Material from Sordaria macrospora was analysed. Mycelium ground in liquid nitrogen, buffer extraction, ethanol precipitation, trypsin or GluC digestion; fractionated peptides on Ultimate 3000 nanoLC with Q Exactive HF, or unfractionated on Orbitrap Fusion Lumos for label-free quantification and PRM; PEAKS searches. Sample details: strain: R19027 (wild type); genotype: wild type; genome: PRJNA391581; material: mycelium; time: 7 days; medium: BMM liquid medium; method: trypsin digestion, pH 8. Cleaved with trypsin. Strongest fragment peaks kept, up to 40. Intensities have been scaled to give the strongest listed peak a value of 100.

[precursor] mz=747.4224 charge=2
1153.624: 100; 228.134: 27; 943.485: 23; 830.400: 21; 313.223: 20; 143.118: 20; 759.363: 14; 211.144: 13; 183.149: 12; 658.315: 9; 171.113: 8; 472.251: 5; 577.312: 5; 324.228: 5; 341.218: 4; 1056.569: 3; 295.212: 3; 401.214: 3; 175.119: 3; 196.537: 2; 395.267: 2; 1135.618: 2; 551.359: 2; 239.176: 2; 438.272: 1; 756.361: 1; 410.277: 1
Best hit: GLGIPIIATGEAPER
Match probability: 99%
Modified residues: none
Chemical formula: C66H112N18O21
Monoisotopic mass: 1492.8249 Da
Precursor mass error: +3.5 ppm
Share of listed intensity explained: 97%
Cleavages seen: 11 of 14
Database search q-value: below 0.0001
Protein: Metal homeostatis protein bsd2 (SMACR_07565, A0A8S8ZZF6)
Taxon: Sordaria macrospora
Measured neutral mass: 1492.830 Da
Order not shown by the fragments: G1-L2, G10-E11, P13-E14
Explained peaks: 1153.624: y11 | 228.134: b3 | 943.485: y9 | 830.400: y8 | 313.223: a4 | 143.118: a2 | 759.363: y7 | 211.144: internal IP | 183.149: internal IP-CO | 658.315: y6 | 171.113: b2 | 472.251: y4 | 577.312: y11++ | 324.228: internal IPI | 341.218: b4 | 1056.569: y10 | 401.214: y3 | 175.119: y1 | 395.267: internal PIIA | 1135.618: y11-H2O | 551.359: b6 | 438.272: b5 | 410.277: a5